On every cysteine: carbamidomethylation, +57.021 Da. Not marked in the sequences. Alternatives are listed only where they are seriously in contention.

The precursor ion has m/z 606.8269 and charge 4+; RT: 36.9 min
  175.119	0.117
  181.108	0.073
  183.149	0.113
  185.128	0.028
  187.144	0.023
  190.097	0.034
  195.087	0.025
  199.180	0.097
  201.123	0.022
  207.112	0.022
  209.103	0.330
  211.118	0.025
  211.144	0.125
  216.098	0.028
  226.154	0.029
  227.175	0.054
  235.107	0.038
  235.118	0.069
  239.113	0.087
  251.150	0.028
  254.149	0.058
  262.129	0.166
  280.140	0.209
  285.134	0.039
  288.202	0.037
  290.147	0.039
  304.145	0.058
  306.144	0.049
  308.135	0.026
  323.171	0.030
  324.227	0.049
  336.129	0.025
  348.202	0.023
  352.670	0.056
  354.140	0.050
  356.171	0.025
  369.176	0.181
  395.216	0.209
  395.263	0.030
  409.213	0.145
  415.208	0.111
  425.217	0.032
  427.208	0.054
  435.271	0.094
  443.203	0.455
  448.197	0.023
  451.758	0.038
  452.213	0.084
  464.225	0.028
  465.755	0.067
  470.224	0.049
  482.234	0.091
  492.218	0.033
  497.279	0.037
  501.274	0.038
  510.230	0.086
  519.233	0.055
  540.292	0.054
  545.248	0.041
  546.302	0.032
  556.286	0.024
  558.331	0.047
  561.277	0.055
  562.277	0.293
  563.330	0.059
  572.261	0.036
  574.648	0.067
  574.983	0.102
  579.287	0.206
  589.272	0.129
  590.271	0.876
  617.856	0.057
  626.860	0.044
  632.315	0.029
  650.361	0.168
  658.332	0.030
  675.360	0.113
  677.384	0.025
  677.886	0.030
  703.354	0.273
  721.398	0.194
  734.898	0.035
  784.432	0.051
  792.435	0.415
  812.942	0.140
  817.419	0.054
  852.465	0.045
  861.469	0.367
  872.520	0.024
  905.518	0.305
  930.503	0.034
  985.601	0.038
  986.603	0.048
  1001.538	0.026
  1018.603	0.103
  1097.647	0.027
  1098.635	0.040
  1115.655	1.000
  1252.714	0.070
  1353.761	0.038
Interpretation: HAAYFLPGVDTHPLIAASQFLR 99%
Bond coverage: 20 of 21; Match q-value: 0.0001; Source protein: Succinyl-diaminopimelate desuccinylase (COPRO5265_1515, B5Y693); Residues: 210-231; Species: Coprothermobacter proteolyticus; Measured neutral mass: 2423.278 Da; Residues the ladder does not order: H1-A2
Peaks accounted for: 1115.655 y10; 590.271 b5; 443.203 b4; 792.435 y7; 861.469 y16 2+; 209.103 b2; 905.518 y8; 562.277 a5; 703.354 b6; 280.140 b3; 721.398 y6; 369.176 internal PGVD; 650.361 y5; 262.129 b3-H2O; 812.942 y15 2+; 211.144 internal LP; 175.119 y1; 183.149 internal LP-CO; 675.360 a6; 415.208 a4; 1018.603 y9; 574.983 y16 3+ 13C; 199.180 internal LI-CO; 435.271 y3; 239.113 internal TH; 181.108 a2; 1252.714 y11; 235.118 internal HP; 574.648 y16 3+; 563.330 y4; 254.149 internal PGV; 617.856 y11-H2O 2+; 227.175 internal LI; 784.432 y14 2+; 354.140 internal DTH; 470.224 internal PGVDT; 306.144 internal AAY; 324.227 internal PLI; 558.331 y10 2+; 626.860 y11 2+; 1098.635 y10-NH3; 1353.761 y12; 235.107 internal AY; 288.202 y2; 572.261 b5-H2O; 734.898 y13 2+; 546.302 y4-NH3; 395.263 internal PLIA; 677.886 y12 2+ 13C; 216.098 internal SQ; 185.128 internal IA; 1097.647 y10-H2O; 211.118 internal TH-CO; 336.129 internal DTH-H2O; 677.384 y12 2+; 348.202 internal HPL; 207.112 internal AY-CO

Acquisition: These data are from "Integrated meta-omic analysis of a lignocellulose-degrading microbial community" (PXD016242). Experimental condition: organism: SEM1b microbial consortium (Ruminiclostridium thermocellum, Coprothermobacter proteolyticus, Methanothermobacter thermautotrophicus and others); material: cells from culture; medium: spruce cellulose medium; time: 18 h. Cleavage enzyme: trypsin. Recorded with HCD fragmentation (instrument: Q Exactive).